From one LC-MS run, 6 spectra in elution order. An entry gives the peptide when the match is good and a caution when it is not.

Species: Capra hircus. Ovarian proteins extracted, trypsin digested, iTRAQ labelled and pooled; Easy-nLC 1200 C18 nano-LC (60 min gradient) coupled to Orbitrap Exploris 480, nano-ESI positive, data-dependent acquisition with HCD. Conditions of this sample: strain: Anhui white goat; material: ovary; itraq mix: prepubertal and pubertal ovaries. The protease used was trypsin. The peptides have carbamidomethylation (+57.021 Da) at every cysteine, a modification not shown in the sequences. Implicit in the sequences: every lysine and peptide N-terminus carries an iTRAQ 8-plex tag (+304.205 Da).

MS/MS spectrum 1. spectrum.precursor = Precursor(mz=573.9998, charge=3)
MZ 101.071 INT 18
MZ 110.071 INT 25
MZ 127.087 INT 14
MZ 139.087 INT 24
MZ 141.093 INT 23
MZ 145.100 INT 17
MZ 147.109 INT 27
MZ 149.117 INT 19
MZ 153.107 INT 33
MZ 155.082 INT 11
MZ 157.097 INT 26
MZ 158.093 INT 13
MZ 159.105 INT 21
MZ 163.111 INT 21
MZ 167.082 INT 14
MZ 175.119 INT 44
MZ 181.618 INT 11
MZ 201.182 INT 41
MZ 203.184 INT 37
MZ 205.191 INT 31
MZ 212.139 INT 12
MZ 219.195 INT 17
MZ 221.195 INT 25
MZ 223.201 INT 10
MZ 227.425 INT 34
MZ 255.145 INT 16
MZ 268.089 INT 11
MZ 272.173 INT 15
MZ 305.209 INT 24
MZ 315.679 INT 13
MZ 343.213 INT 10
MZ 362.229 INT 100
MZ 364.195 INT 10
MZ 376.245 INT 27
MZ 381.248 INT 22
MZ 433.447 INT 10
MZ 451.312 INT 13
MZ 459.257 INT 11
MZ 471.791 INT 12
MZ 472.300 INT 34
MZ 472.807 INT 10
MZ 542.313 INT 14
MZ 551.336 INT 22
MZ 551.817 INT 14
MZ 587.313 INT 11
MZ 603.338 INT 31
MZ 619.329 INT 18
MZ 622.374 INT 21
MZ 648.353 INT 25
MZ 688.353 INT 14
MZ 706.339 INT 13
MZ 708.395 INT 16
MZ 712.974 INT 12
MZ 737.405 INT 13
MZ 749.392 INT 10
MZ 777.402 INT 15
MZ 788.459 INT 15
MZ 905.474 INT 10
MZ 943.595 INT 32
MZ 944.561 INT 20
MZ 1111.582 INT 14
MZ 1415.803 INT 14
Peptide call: AQDSAPAKAPR (80%)
Explained peaks: 101.07 [Q immonium] | 158.09 [y1-NH3] | 175.12 [y1] | 255.15 [y2-NH3] | 272.17 [y2] | 305.21 [tag ion] | 343.21 [y3] | 376.25 [b1] | 472.30 [y6(2+)] | 551.34 [y8(2+)] | 619.33 [b3] | 688.35 [b4-H2O] | 777.40 [b5] | 943.60 [y6]

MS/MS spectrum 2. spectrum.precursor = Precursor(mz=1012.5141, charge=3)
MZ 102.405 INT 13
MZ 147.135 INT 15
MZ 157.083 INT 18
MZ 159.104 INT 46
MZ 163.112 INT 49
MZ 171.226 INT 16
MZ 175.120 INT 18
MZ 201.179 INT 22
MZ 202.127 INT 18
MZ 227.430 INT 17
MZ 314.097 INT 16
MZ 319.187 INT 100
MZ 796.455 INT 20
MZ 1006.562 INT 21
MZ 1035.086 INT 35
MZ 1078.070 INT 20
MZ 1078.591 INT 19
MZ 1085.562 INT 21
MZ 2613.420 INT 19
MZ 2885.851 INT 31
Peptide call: not identified

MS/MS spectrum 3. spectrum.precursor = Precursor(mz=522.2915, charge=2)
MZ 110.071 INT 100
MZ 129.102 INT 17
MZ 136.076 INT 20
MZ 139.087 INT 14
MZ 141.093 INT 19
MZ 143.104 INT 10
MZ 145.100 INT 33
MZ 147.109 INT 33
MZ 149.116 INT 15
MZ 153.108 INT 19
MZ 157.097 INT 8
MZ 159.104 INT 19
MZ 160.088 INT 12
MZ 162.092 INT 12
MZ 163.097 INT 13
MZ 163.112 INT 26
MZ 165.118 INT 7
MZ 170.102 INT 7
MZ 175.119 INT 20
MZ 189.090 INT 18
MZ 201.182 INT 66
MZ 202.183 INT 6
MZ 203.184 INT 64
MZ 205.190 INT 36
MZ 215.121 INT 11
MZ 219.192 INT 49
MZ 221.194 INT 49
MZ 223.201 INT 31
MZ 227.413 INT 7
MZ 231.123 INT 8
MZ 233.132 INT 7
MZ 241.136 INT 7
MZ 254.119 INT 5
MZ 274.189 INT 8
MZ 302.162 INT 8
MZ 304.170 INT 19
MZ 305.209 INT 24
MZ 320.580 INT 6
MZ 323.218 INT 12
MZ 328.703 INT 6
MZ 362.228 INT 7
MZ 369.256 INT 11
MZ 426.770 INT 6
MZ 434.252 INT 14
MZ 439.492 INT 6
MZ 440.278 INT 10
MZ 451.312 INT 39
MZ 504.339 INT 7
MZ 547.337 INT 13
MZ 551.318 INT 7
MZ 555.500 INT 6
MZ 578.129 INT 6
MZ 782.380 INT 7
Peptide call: none found

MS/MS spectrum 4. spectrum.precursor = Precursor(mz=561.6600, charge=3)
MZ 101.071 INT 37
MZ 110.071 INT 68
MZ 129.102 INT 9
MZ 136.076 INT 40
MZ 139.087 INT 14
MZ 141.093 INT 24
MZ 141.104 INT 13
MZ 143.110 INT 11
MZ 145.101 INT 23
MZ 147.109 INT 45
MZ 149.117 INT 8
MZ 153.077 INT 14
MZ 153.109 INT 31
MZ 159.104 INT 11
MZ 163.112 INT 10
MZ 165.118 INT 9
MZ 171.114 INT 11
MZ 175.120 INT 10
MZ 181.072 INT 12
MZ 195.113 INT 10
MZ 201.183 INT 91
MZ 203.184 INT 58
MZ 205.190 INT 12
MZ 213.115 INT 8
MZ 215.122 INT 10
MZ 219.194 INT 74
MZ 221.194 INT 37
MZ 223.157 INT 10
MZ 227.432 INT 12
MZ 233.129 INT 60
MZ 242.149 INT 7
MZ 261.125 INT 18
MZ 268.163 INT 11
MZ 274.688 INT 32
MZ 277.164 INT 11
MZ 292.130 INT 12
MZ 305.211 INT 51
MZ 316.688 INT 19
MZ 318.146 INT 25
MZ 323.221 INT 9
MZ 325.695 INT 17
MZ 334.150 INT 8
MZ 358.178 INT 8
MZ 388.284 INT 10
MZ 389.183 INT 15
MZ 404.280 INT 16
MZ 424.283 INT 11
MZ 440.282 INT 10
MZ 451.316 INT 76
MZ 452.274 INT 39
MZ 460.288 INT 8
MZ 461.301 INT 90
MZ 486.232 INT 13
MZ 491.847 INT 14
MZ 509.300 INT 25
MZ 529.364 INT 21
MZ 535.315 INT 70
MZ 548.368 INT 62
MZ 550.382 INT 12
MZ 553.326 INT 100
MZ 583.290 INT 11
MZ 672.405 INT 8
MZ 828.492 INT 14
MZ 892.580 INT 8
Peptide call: FTPPPYQPK (40%)
Explained peaks: 101.07 [Q immonium] | 136.08 [Y immonium] | 274.69 [y2(2+)] | 305.21 [tag ion] | 389.18 [int. PYQ] | 424.28 [a1] | 451.32 [y1] | 452.27 [b1] | 486.23 [int. PPYQ] | 535.32 [b2-H2O] | 548.37 [y2] | 553.33 [b2]

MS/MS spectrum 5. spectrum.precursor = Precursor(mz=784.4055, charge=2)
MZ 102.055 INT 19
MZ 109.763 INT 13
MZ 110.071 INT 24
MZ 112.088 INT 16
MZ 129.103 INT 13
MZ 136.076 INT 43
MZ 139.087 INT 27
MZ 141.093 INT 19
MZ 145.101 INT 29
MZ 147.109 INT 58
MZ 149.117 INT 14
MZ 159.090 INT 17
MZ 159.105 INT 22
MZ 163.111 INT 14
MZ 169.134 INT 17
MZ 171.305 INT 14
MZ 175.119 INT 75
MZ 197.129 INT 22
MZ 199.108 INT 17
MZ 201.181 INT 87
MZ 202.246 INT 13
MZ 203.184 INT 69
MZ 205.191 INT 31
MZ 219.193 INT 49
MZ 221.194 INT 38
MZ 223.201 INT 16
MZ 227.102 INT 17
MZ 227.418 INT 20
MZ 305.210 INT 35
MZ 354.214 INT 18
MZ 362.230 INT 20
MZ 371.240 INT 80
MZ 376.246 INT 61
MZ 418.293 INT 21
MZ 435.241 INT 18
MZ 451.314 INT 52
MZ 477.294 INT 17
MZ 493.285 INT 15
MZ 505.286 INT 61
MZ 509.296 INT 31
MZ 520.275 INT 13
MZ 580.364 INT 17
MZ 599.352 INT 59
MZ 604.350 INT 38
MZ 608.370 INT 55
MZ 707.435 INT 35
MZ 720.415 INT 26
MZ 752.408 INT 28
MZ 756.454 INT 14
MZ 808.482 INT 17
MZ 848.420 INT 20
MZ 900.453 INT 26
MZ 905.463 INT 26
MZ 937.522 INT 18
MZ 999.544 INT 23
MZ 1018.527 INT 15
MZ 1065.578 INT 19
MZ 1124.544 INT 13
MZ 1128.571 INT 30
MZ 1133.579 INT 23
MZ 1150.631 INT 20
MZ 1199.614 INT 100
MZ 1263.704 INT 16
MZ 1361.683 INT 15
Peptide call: AEVWDLDM[Oxidation]LR (65%)
Explained peaks: 102.06 [E immonium] | 112.09 [R-NH3 immonium] | 159.09 [W immonium] | 175.12 [y1] | 305.21 [tag ion] | 371.24 [y3-CH4SO] | 376.25 [b1] | 435.24 [y3] | 477.29 [a2] | 505.29 [b2] | 599.35 [y5-CH4SO] | 604.35 [b3] | 752.41 [p-CH4SO(2+)] | 900.45 [y7-CH4SO] | 905.46 [b5] | 1128.57 [y9-CH4SO] | 1133.58 [b7]

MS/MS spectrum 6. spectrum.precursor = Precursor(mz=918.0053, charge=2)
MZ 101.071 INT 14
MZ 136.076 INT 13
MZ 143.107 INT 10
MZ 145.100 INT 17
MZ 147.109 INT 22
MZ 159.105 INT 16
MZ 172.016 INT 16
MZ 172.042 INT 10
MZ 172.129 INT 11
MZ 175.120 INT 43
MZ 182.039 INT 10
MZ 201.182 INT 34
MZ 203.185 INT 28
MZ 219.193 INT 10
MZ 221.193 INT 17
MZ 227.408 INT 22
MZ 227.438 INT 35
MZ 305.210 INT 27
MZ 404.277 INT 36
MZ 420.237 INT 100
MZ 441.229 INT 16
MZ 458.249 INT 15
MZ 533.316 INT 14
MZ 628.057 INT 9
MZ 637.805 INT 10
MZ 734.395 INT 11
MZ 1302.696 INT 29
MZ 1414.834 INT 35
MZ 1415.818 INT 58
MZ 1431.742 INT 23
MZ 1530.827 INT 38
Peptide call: unidentified